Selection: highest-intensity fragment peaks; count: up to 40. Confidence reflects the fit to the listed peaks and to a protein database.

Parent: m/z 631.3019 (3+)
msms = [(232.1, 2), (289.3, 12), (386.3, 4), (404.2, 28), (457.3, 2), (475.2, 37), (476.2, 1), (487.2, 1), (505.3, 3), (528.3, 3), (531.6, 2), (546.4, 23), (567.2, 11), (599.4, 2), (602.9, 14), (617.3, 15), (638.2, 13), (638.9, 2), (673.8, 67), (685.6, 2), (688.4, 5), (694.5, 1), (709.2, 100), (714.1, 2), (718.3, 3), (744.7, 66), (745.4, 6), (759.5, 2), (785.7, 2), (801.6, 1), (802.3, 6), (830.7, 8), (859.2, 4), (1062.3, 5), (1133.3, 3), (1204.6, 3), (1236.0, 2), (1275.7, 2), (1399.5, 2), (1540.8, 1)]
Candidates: {"GGYGGLGGGSEAAVAAAAADGGR": "90%"}
Mods: none
Chemical formula: C77H122N26O30
Calculated mass: 1890.8820 Da
Precursor mass error: +1.0 ppm
Matched intensity: 89%
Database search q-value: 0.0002
Species: Trichonephila clavipes
Annotation: y2 = 232.1; y3 = 289.3; y4-H2O = 386.3; y4 = 404.2; y5-H2O = 457.3; y5 = 475.2; y5 M+1 = 476.2; b6 = 505.3; y6-H2O = 528.3; y6 = 546.4; b14^2 = 567.2; b15^2 = 602.9; y7 = 617.3; b16^2 = 638.2; b17^2 = 673.8; y8 = 688.4; b18^2 = 709.2; b19^2 = 744.7; y9 = 759.5; b20^2 = 802.3; b15 = 1204.6; b16 = 1275.7

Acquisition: Sample species: Trichonephila clavipes. The sample: material: dragline silk. Protease for the digest: trypsin. Mass spectrometer: LTQ Orbitrap. Expect fragment mass errors of up to 0.5 m/z.